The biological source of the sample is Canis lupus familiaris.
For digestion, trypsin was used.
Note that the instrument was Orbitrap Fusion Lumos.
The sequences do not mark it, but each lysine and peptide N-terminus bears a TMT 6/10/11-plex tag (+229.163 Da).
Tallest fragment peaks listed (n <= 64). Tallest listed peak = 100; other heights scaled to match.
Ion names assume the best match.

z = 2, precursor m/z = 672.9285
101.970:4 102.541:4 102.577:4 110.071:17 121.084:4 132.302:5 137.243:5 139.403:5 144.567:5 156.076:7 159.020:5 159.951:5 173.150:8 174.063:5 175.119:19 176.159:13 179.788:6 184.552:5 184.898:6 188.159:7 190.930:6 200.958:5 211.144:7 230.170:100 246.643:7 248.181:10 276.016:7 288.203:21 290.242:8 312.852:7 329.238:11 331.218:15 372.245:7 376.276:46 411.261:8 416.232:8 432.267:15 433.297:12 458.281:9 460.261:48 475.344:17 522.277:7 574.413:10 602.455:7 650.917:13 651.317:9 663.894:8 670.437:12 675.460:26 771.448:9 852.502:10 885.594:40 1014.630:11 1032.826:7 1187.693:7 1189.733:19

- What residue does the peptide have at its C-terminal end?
  K = lysine.

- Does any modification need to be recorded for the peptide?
  The answer is no.

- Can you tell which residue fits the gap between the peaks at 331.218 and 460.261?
  Difference 129.043, in line with glutamate (E) (residue mass 129.043).

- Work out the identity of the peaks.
  376.276  y1
475.344  y2
574.413  y3
675.460  y4
885.594  y6
331.218  b1
460.261  b2
771.448  b5
852.502  b6-H2O
432.267  a2
411.261  int. PITV
230.170  whole tag

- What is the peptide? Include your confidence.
  TEPITVVK
P(correct): 99%
Alternatives: none found

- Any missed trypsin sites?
  None were missed.

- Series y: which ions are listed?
  y1, y2, y3, y4 and y6.

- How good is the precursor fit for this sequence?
  The error is -0.4 ppm relative to the theoretical m/z of 672.9288.